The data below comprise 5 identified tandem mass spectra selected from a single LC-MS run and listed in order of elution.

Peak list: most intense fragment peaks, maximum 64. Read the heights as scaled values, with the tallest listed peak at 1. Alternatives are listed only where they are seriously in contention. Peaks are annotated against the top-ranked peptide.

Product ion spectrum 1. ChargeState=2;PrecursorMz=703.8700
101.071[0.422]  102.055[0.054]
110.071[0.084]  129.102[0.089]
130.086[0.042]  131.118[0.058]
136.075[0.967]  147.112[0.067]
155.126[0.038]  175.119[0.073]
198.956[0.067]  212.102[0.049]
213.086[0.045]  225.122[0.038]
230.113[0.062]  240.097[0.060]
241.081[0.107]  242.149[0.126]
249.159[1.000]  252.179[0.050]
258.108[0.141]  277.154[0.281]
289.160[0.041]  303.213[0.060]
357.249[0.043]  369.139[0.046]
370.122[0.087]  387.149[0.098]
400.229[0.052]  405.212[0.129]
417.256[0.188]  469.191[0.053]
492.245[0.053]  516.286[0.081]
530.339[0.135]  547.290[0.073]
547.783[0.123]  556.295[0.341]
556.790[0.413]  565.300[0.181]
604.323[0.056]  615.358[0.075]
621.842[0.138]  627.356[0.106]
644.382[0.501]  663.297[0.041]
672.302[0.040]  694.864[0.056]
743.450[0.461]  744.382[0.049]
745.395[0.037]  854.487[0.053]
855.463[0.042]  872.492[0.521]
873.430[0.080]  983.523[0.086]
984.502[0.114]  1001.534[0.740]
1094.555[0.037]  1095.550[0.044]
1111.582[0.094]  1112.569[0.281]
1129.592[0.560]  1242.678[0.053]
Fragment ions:
ion	m/z
a2	249.16
imm(Y)	136.08
y8	1001.53
y9	1129.59
y7	872.49
y5	644.38
y6	743.45
imm(Q)	101.07
y9-NH3++	556.79
y9-H2O++	556.30
b2	277.15
y9-NH3	1112.57
y3	417.26
y9++	565.30
internal-QE	258.11
y10++	621.84
y4	530.34
b3	405.21
internal-LQ	242.15
y8-NH3	984.50
y5-NH3	627.36
internal-QEE	387.15
y9-H2O	1111.58
y1-H2O	129.10
y8-H2O	983.52
y1	147.11
internal-QE-CO	230.11
internal-QE-H2O	240.10
y2	303.21
prec-NH3++	694.86
imm(E)	102.06
y7-H2O	854.49
y10	1242.68
y3-NH3	400.23
internal-QEE-H2O	369.14
y1-NH3	130.09
y7-NH3	855.46
b5	663.30
Best hit: YLQEEVNINRK as its M+1 isotope, 90%
Formula: C61H100N18O20
Source protein: Septin-9 (SEPTIN9, Q9UHD8)
Residues: 390-400

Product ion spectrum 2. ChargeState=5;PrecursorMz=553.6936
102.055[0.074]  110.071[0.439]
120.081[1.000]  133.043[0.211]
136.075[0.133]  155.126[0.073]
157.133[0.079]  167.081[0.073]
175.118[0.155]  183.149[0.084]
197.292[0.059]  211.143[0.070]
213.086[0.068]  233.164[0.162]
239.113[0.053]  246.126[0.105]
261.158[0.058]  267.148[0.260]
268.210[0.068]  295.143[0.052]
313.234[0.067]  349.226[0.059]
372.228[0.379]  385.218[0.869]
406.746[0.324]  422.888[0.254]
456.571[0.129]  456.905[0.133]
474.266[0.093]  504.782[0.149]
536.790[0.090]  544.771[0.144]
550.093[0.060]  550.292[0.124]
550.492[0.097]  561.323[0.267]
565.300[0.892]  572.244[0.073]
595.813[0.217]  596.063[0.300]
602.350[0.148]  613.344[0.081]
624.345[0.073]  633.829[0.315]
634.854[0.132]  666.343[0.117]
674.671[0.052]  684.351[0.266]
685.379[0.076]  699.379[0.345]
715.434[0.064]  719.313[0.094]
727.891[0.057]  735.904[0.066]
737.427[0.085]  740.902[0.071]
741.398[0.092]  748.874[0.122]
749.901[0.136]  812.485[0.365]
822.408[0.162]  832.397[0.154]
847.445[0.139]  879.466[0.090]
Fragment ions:
ion	m/z
imm(F)	120.08
y10++	565.30
b3	385.22
imm(H)	110.07
y6++	372.23
b12++	699.38
y11++	633.83
b10++	561.32
y12++	684.35
y11+++	422.89
y14++	822.41
internal-LF-CO	233.16
y1	175.12
b9++	504.78
b13++	749.90
y12+++ 13C	456.91
b11++	634.85
y12+++	456.57
prec-NH3^5	550.29
y13++	748.87
prec-NH3^5 13C	550.49
y4	474.27
b13-H2O++ 13C	741.40
y9++	536.79
y5-NH3	613.34
imm(E)	102.06
b13-H2O++	740.90
internal-DP	213.09
prec-H2O^5	550.09
internal-LF	261.16
internal-TH	239.11
b18+++	674.67
Best hit: RLDLRDPAALFETHGAEEIRGLER, 90%
Formula: C119H194N38O38
Precursor mass error: -3.6 ppm
Source protein: Conserved oligomeric Golgi complex subunit 1 (COG1, Q8WTW3)
Residues: 12-35

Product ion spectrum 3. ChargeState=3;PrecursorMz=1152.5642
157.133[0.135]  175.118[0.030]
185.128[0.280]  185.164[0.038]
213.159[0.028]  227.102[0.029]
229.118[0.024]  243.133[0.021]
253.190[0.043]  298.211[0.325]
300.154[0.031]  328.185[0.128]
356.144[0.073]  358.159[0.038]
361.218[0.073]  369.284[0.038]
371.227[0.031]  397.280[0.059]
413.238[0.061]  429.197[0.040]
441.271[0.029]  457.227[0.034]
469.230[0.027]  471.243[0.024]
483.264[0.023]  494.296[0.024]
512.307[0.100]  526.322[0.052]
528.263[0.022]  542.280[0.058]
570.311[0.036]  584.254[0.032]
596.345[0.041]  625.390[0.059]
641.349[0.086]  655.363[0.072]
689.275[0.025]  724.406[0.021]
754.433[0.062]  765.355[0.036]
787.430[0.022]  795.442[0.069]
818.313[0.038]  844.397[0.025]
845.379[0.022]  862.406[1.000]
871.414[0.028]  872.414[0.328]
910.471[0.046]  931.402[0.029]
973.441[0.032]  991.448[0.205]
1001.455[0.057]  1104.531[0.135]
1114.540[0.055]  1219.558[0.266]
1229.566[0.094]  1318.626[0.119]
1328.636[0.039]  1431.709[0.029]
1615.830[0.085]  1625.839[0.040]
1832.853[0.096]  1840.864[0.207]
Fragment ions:
ion	m/z
y8	862.41
y11	1219.56
y9	991.45
y10	1104.53
internal-LVD	328.19
y12	1318.63
y3	361.22
internal-DLE	358.16
y7	765.36
internal-VDLE	457.23
y9-H2O	973.44
y1	175.12
internal-LVDL	441.27
y13	1431.71
y8-H2O	844.40
y8-NH3	845.38
Best hit: (carb)-INVYYNEATGGNYVPRAVLVDLEPGTMDSVR, 90%
Formula: C151H235N41O50S
Precursor mass error: -3.5 ppm
Source protein: Tubulin beta-4A chain (TUBB4A, P04350)
Residues: 47-77

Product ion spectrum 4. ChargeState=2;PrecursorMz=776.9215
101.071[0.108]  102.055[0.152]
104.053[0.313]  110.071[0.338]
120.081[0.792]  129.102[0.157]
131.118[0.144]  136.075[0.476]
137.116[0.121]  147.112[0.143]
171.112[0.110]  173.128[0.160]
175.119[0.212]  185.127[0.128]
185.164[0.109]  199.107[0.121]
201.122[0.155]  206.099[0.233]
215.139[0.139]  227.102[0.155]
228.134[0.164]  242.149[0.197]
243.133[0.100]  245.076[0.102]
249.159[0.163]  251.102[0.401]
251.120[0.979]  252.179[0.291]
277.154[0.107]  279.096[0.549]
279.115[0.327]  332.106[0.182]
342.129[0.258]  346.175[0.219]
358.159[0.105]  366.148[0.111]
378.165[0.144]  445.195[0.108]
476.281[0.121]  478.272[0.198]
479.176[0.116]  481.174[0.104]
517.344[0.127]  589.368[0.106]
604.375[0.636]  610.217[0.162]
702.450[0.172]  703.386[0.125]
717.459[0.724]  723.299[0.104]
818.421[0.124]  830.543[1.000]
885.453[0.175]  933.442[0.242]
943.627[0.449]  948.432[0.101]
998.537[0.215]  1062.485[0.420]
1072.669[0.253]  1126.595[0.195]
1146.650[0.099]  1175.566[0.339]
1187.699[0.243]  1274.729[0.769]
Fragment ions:
ion	m/z
y7	830.54
a2	251.12
imm(F)	120.08
y11	1274.73
y6	717.46
y5	604.38
y8	943.63
b2	279.12
imm(M)	104.05
y9	1072.67
y10	1187.70
internal-SDE	332.11
b5	610.22
internal-LS-CO	173.13
y1-H2O	129.10
internal-LS	201.12
imm(E)	102.06
y1	147.11
internal-LT	215.14
y4	517.34
internal-FSDE	479.18
b3	366.15
internal-DEI	358.16
b4	481.17
b6	723.30
internal-DE	245.08
internal-EI	243.13
Best hit: MFSDEILLSLTRK, 99%
Formula: C69H117N17O21S
Precursor mass error: -3.0 ppm
Source protein: Protein O-glucosyltransferase 3 (POGLUT3, Q7Z4H8)
Residues: 216-228

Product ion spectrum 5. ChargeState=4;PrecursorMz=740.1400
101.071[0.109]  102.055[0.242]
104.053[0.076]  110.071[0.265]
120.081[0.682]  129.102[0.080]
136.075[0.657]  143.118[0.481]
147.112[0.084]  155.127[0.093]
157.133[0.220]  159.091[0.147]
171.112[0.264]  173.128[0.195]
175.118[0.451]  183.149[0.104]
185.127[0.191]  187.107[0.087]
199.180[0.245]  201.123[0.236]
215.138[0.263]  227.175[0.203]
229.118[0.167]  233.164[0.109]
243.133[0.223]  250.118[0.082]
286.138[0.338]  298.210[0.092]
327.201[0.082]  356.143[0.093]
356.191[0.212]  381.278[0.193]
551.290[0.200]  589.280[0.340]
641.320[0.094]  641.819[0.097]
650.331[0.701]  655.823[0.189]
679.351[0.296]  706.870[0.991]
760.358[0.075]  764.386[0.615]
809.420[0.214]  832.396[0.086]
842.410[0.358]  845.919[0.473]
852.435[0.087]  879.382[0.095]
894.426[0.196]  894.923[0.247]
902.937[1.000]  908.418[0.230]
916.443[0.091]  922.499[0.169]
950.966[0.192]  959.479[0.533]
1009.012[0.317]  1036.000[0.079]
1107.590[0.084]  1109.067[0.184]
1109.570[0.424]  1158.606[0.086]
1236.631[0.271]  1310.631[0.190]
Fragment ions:
ion	m/z
y14++	902.94
y11++	706.87
y10++	650.33
imm(Y)	136.08
y12++	764.39
y15++	959.48
a2	143.12
y13++	845.92
y1	175.12
y18++ 13C	1109.57
b3	286.14
y16++	1009.01
imm(H)	110.07
b2	171.11
y14-NH3++ 13C	894.92
imm(E)	102.06
internal-SL	201.12
b8-H2O	809.42
internal-VQQ	356.19
y14-NH3++	894.43
internal-SL-CO	173.13
y15-NH3++	950.97
y18++	1109.07
b9-H2O	922.50
internal-ID	229.12
imm(Q)	101.07
y10-NH3++	641.82
b6	641.32
internal-VS	187.11
y19++	1158.61
internal-VIN	327.20
Best hit: GIDVQQVSLVINYDLPTNRENYIHR as its M+1 isotope, 90%
Formula: C130H206N38O41

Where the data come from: Sample source (organism): Homo sapiens. Sample conditions: strain: HEK293; material: cells; extract: total proteome; method: SILAC labelling; fraction: 08. Cleaved with trypsin. Precursor fragmentation: HCD.